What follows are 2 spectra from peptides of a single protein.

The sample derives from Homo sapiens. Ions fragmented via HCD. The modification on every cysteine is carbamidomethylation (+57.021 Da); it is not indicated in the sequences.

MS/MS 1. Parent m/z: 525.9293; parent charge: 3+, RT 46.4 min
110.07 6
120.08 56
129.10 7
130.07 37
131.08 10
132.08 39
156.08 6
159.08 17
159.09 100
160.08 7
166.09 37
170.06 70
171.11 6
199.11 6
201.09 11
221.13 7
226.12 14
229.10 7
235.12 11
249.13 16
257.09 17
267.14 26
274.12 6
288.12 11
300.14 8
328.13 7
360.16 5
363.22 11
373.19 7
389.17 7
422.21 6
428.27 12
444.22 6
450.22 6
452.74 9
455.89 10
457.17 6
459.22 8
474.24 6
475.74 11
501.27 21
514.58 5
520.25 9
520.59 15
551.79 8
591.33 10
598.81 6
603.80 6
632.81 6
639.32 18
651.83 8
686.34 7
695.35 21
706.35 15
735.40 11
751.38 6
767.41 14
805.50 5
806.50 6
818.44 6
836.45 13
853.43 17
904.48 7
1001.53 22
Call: WSAETPHKPQFTF, probability 99%
Annotation: immonium H at 110.07, immonium F at 120.08, SA-CO internal at 131.08, SA internal at 159.08, immonium W at 159.09, y1 at 166.09, TP-CO internal at 171.11, TP internal at 199.11, AE internal at 201.09, PQ internal at 226.12, PH internal at 235.12, y2-H2O at 249.13, y2 at 267.14, b2 at 274.12, SAE internal at 288.12, PHK internal at 363.22, PQF internal at 373.19, SAET internal at 389.17, y7 2+ at 452.74, y8 2+ at 501.27, prec-NH3 3+ at 520.25, prec-NH3 3+ iso1 at 520.59, y9 2+ at 551.79, y5 at 639.32, y11 2+ at 651.83, y12-H2O 2+ at 686.34, y12 2+ at 695.35, PHKPQF internal at 735.40, y6 at 767.41, y7 at 904.48, y8 at 1001.53

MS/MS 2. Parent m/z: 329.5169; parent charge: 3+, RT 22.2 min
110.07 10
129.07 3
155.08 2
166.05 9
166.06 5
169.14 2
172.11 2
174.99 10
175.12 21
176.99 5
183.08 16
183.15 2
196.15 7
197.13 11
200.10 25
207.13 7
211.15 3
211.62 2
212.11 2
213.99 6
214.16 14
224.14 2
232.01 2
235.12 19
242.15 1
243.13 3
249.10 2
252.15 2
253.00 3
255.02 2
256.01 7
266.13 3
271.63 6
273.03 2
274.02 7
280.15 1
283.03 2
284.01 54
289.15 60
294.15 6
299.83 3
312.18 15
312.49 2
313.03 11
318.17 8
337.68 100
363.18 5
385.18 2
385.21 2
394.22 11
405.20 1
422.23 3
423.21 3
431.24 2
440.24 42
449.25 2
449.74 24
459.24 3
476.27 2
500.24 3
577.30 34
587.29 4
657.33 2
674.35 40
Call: AQIPHQHR, probability 99%
Annotation: immonium H at 110.07, a2 at 172.11, y1 at 175.12, b2-NH3 at 183.08, IP-CO internal at 183.15, b2 at 200.10, PH-CO internal at 207.13, IP internal at 211.15, y3-NH3 2+ at 212.11, QI-CO internal at 214.16, PH internal at 235.12, QI internal at 242.15, HQ internal at 266.13, y4 2+ at 289.15, y2 at 312.18, y5 2+ at 337.68, PHQ internal at 363.18, y6 2+ at 394.22, y3-H2O at 422.23, y3-NH3 at 423.21, y3 at 440.24, y7-NH3 2+ at 449.74, QIPH internal at 476.27, PHQH internal at 500.24, y4 at 577.30, y5-NH3 at 657.33, y5 at 674.35

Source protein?
Hepatocyte growth factor-like protein (MST1, P26927).

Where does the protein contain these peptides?
AQIPHQHR (309-316), WSAETPHKPQFTF (394-406).

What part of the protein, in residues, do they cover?
21 of 711 amino acid residues (3%).